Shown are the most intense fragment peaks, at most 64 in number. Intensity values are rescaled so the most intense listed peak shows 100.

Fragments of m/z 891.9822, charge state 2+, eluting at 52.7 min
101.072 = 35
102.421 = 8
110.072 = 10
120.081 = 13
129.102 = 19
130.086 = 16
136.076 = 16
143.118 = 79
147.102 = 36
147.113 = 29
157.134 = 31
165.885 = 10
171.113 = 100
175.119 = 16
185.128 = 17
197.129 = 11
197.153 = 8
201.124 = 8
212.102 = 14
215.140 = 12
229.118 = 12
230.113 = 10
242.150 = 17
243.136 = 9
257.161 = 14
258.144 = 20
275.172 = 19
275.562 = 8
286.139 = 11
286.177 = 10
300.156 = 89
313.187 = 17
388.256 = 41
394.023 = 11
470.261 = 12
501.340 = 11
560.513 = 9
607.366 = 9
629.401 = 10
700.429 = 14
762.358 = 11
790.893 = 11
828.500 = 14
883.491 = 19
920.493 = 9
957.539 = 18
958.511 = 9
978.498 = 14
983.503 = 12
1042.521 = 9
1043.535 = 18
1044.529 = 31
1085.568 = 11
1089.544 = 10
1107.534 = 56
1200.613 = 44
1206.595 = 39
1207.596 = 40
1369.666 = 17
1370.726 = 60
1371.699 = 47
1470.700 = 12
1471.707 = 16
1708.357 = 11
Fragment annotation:
101.07: immonium Q
129.10: y1-H2O
130.09: y1-NH3
143.12: a2
147.11: y1
171.11: b2
201.12: int. VE-CO
215.14: int. EL-CO
229.12: int. VE
242.15: int. QI
243.14: int. EL
257.16: y2-H2O
258.14: y2-NH3
275.17: y2
286.14: int. GLD
300.16: b3
313.19: int. AQI
388.26: y3
470.26: b5
501.34: y4
629.40: y5
700.43: y6
828.50: y7
957.54: y8
1200.61: y10
1370.73: y12
Proposed sequence: AVELGLDQEQAQIIQK
Match confidence: very strong, 99%
Mass error: -1.4 ppm; Explained intensity: 53%; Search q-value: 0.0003; Protein match: Tat pathway signal sequence domain protein (PV946_09025, A0AAP3YF00); Measured neutral mass: 1781.950 Da; Residues the ladder does not order: A1-V2, D7-Q8

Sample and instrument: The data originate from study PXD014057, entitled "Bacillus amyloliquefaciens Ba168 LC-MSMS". Species of origin: Bacillus amyloliquefaciens. Experimental condition: strain: Ba168 (CGMCC 6462); material: culture supernatant proteins; medium: inorganic nitrogen medium (glucose, ammonium sulfate); time: 72 h; extract: ammonium sulfate precipitate, tryptic digest. Protein cleavage by trypsin. Acquisition was done on Q Exactive.